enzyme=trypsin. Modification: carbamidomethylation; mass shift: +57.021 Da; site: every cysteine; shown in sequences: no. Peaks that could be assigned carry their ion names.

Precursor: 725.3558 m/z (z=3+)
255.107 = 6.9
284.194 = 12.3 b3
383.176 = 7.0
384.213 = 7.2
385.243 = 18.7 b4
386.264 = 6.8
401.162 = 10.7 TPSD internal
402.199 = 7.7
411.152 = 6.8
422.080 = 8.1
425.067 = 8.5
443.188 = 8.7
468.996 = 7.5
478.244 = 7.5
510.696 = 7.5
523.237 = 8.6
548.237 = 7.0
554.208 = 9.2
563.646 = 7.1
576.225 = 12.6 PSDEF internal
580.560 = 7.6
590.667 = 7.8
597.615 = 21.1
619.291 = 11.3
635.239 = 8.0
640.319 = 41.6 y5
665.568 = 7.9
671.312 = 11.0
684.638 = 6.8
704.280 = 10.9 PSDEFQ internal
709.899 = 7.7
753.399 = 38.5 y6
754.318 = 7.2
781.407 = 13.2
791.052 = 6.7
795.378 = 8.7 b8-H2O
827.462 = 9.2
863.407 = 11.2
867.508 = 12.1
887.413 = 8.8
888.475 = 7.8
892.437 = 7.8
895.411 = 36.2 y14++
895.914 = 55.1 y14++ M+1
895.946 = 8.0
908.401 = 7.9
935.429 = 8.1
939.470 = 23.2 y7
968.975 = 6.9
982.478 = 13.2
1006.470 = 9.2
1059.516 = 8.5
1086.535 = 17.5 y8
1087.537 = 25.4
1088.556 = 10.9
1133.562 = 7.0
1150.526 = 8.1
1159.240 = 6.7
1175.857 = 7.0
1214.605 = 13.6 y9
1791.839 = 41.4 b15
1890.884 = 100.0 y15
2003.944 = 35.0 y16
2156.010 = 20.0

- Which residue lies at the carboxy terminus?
  R, that is, arginine.

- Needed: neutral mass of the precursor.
  2173.046 Da, calculated as (m/z − 1.00728) × 3.

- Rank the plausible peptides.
  GILTPSDEFQFWIEQAHR - 0.99